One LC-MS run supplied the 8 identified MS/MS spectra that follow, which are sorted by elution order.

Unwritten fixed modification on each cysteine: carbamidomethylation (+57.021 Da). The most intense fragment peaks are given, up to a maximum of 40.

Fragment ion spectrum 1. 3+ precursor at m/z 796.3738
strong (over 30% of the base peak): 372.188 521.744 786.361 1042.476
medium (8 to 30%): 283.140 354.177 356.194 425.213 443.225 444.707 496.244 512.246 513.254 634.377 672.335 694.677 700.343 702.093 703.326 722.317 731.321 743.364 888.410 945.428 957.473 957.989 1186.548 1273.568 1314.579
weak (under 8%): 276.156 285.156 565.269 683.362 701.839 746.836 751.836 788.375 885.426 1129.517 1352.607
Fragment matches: 276.16 y2, 283.14 b4-H2O, 285.16 int AAAA, 354.18 b5-H2O, 372.19 b5, 425.21 b6-H2O, 443.23 b6, 444.71 y10++, 496.24 b7-H2O, 521.74 y12++, 565.27 y13++, 672.34 b9, 743.36 b10, 751.84 y18++, 885.43 b12, 888.41 y10, 945.43 y11, 1042.48 y12, 1129.52 y13, 1186.55 y14, 1273.57 y15
Possible identities:
- AASAAAASAAAASAASGSPGPGEGSAGGEK (0.90)
Bond coverage: 12 of 29
Neutral mass: 2386.100 Da

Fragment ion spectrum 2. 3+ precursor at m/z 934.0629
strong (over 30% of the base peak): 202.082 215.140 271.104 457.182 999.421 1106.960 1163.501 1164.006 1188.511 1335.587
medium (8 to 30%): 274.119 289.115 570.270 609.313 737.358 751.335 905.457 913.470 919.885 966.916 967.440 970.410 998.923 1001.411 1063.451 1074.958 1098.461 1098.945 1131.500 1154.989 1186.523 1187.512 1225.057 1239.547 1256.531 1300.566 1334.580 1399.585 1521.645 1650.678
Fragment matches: 202.08 b2, 271.10 b3-H2O, 274.12 int SW, 289.12 b3, 457.18 b4-H2O, 570.27 b5-H2O, 919.89 y16++, 966.92 y18-CH4SO++, 970.41 y17++, 998.92 y18++, 1063.45 y19++, 1074.96 y20-CH4SO++, 1106.96 y20++, 1131.50 y21-CH4SO++, 1154.99 y21-NH3++, 1163.50 y21++, 1164.01 y21++ 13C, 1256.53 y22++
Possible identities:
- NSSWLSEGTGGFSSWHM[Oxidation]NNSNGNWK (0.90)
Bond coverage: 8 of 24
Neutral mass: 2799.167 Da

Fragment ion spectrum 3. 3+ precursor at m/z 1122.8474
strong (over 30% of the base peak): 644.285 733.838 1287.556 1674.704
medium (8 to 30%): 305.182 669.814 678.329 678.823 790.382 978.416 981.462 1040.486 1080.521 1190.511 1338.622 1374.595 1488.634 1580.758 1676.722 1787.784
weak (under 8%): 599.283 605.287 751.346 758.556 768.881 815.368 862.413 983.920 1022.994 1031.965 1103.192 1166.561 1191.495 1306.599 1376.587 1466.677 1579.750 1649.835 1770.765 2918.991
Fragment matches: 305.18 y3, 599.28 y5, 605.29 b10++, 644.29 y11++, 669.81 b11++, 733.84 b12++, 790.38 b13++, 815.37 y7, 978.42 y8, 981.46 b8, 1031.97 b18-NH3++, 1040.49 b18++, 1080.52 b9, 1190.51 y10, 1287.56 y11, 1338.62 b11, 1374.60 y12, 1466.68 b12, 1488.63 y13, 1579.75 b13, 1580.76 b13 13C, 1674.70 y15, 1770.77 y16-NH3, 1787.78 y16
Possible identities:
- [Carbamyl]-KDIDHETVVEEQIIGENSPPDYSEYMTGK (0.99)
Bond coverage: 15 of 28
Neutral mass: 3365.520 Da

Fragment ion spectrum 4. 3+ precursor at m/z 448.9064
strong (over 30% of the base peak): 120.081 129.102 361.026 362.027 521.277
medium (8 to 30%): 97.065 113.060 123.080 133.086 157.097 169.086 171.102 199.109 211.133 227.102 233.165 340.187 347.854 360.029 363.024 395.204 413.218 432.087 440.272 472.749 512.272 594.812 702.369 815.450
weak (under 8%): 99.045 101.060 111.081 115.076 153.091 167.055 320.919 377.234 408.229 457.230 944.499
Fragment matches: 120.08 Imm-F, 129.10 a1, 157.10 b1, 199.11 int PE-CO, 227.10 int PE, 340.19 int PEL, 347.85 y8+++, 408.23 y6++, 440.27 y3, 472.75 y7++, 512.27 y8-H2O++, 521.28 y8++, 594.81 y9++, 702.37 y5, 815.45 y6, 944.50 y7
Possible identities:
- [Carbamyl]-LFPELFDHRK (0.99)
Bond coverage: 6 of 9
Neutral mass: 1343.697 Da

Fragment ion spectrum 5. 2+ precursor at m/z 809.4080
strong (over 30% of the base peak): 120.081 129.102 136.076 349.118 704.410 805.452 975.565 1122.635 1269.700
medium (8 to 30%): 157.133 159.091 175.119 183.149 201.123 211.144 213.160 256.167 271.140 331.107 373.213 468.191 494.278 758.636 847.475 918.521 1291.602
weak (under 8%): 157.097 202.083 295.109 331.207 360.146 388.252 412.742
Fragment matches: 120.08 Imm-F, 129.10 int GV-CO, 136.08 Imm-Y, 157.10 int GV, 175.12 y1, 183.15 int PL-CO, 202.08 b2, 211.14 int PL, 295.11 int M[Oxidation]F, 331.11 b3-H2O, 331.21 y3, 349.12 b3, 494.28 y4, 704.41 y6, 805.45 y7, 975.57 y9, 1122.64 y10, 1269.70 y11
Possible identities:
- SNM[Oxidation]FFGLTPLYGVR (0.99)
Bond coverage: 9 of 13
Neutral mass: 1616.801 Da

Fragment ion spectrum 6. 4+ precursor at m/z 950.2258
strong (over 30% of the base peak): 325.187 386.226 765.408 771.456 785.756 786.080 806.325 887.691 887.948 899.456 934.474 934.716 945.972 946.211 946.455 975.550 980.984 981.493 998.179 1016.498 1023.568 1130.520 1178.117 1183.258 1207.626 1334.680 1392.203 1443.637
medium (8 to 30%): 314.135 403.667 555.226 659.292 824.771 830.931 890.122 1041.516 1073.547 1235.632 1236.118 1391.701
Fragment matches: 314.14 int PTD, 325.19 int PLN, 386.23 y6++, 403.67 b6++, 555.23 int PFYM[Oxidation], 659.29 b5, 765.41 y13++, 771.46 y6, 785.76 y20+++, 806.33 b6, 830.93 y14++, 890.12 y23+++, 899.46 y15++, 945.97 prec-NH3++++, 980.98 y16++, 981.49 y16++ 13C, 998.18 y26+++, 1016.50 y17++, 1130.52 b9, 1178.12 y20++, 1235.63 y21++, 1334.68 y23++, 1391.70 y24++, 1392.20 y24++ 13C, 1443.64 b12
Possible identities:
- NHPFYM[Oxidation]PLNPTDPLLAYHMPGLYNVDPTIRER (0.90)
Bond coverage: 12 of 31
Neutral mass: 3796.874 Da

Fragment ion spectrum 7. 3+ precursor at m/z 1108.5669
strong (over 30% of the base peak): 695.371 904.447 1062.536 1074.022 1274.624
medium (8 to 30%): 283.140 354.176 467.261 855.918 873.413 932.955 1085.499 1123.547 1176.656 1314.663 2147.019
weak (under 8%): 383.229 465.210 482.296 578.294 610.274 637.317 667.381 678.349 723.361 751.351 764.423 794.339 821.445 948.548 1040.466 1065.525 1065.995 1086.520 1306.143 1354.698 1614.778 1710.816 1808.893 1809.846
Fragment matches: 283.14 int PGQ, 354.18 int PGQA, 383.23 int PLTA, 467.26 int PGQAI, 482.30 int PLTAV, 610.27 y4, 678.35 b7-NH3, 695.37 b7, 723.36 y5, 855.92 y15++, 904.45 y16++, 932.96 y17++, 1062.54 y8, 1065.53 y20-NH3++, 1074.02 y20++, 1123.55 y21++, 1176.66 b12, 1274.62 y10, 1306.14 y25-NH3++, 1314.66 y25++, 1710.82 y15, 2147.02 y20
Possible identities:
- VEPGQAIPLTAVPGQGPPPGGQPDPELLQFCR via the M+1 peak (0.90)
Bond coverage: 10 of 31
Neutral mass: 3322.679 Da (M+1 peak)

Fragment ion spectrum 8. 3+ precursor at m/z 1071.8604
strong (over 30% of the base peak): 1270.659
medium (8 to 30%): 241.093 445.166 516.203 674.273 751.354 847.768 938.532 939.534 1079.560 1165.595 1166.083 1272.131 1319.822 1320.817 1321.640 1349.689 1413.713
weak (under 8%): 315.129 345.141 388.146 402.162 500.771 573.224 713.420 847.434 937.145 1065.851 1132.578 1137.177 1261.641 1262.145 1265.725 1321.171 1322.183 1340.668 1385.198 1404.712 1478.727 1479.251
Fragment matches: 241.09 b2-H2O, 315.13 int QEG, 388.15 b3, 445.17 b4, 500.77 y8++, 516.20 b5, 573.22 b6, 674.27 b7, 1065.85 prec-H2O+++, 1079.56 y19++, 1165.60 y21++, 1261.64 y23-H2O++, 1262.15 y23-NH3++, 1270.66 y23++, 1321.17 y24++, 1340.67 y25-H2O++, 1349.69 y25++, 1385.20 y26++, 1404.71 y27-H2O++, 1413.71 y27++
Possible identities:
- [Carbamyl]-SQEGAGTPLGDSLCIQGGESLLEAQPRPFR (0.90)
Bond coverage: 8 of 29
Neutral mass: 3212.559 Da

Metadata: The sample material stems from Homo sapiens. Recorded for this sample: strain: U2OS; treatment: hydroxyurea; time: 2 h; extract: His10-SUMO-2 conjugate purification (denaturing). The sample was digested using trypsin. Note that fragmentation was by HCD.